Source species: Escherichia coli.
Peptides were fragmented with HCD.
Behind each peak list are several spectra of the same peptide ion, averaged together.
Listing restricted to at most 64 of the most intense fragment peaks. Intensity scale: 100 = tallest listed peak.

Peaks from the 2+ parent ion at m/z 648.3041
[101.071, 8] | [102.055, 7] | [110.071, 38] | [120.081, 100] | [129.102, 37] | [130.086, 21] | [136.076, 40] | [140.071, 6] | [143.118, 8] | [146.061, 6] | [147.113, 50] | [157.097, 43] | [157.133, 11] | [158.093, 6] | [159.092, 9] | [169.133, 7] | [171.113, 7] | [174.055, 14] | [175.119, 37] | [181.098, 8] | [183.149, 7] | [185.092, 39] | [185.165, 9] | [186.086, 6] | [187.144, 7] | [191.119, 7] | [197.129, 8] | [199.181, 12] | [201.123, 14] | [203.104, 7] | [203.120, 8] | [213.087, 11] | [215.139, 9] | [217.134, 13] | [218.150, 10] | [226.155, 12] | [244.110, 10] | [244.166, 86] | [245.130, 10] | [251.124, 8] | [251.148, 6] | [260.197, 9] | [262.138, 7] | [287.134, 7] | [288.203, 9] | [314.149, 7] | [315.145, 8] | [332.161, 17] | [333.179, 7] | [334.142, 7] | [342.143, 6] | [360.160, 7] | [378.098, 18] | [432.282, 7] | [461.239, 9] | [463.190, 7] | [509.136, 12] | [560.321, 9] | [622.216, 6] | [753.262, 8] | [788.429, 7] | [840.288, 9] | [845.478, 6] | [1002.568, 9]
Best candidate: SPFMDM[Oxidation]DLVPK
How sure: low
Runners-up: SPFM[Oxidation]DMDLVPK [low]
The peaks do not settle the modification site.
Source protein: Cation efflux system protein CusB (cusB, P77239) | Residues: 61-71
Ions assigned under the best match:
[101.071, 8] none | [102.055, 7] none | [110.071, 38] none | [120.081, 100] immonium F | [129.102, 37] y1-H2O | [130.086, 21] y1-NH3 | [136.076, 40] none | [140.071, 6] none | [143.118, 8] none | [146.061, 6] none | [147.113, 50] y1 | [157.097, 43] a2 | [157.133, 11] none | [158.093, 6] none | [159.092, 9] none | [169.133, 7] none | [171.113, 7] none | [174.055, 14] none | [175.119, 37] none | [181.098, 8] none | [183.149, 7] none | [185.092, 39] b2 | [185.165, 9] none | [186.086, 6] none | [187.144, 7] none | [191.119, 7] none | [197.129, 8] none | [199.181, 12] none | [201.123, 14] none | [203.104, 7] none | [203.120, 8] none | [213.087, 11] none | [215.139, 9] none | [217.134, 13] none | [218.150, 10] none | [226.155, 12] y2-H2O | [244.110, 10] none | [244.166, 86] y2 | [245.130, 10] none | [251.124, 8] none | [251.148, 6] none | [260.197, 9] none | [262.138, 7] none | [287.134, 7] none | [288.203, 9] none | [314.149, 7] b3-H2O | [315.145, 8] none | [332.161, 17] b3 | [333.179, 7] none | [334.142, 7] none | [342.143, 6] none | [360.160, 7] none | [378.098, 18] internal DM[Oxidation]D | [432.282, 7] none | [461.239, 9] none | [463.190, 7] none | [509.136, 12] internal MDM[Oxidation]D | [560.321, 9] none | [622.216, 6] none | [753.262, 8] internal PFMDM[Oxidation]D | [788.429, 7] none | [840.288, 9] b7 | [845.478, 6] none | [1002.568, 9] none